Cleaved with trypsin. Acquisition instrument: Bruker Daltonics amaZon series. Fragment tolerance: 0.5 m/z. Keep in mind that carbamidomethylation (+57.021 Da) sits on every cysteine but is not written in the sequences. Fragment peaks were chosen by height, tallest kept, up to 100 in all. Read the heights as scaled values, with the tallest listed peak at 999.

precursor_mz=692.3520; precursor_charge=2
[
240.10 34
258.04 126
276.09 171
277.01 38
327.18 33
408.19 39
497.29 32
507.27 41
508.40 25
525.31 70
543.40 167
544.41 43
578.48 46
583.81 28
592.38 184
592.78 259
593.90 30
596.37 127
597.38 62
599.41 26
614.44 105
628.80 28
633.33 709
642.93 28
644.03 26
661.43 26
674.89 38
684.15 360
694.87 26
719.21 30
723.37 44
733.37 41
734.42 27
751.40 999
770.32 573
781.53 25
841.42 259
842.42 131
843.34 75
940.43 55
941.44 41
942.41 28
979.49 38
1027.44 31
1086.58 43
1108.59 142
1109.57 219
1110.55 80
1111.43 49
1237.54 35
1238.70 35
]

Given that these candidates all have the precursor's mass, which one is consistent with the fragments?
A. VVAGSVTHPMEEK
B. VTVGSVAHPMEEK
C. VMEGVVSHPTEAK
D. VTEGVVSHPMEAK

Option B: VTVGSVAHPMEEK. Matching the b and y ions to the spectrum gives 11 for A, 14 for B, 3 for C and 4 for D.

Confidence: 0.99
Fragment annotation:
258.04 → y2-H2O
276.09 → y2
525.31 → b6-H2O
543.40 → b6
544.41 → b6 M+1
592.78 → y11++
596.37 → b7-H2O
597.38 → b7-H2O M+1
614.44 → b7
633.33 → y5
642.93 → y12++
733.37 → b8-H2O
751.40 → b8
770.32 → y6
841.42 → y7
842.42 → y7 M+1
940.43 → y8
941.44 → y8 M+1
979.49 → b10
1027.44 → y9
1108.59 → b11
1237.54 → b12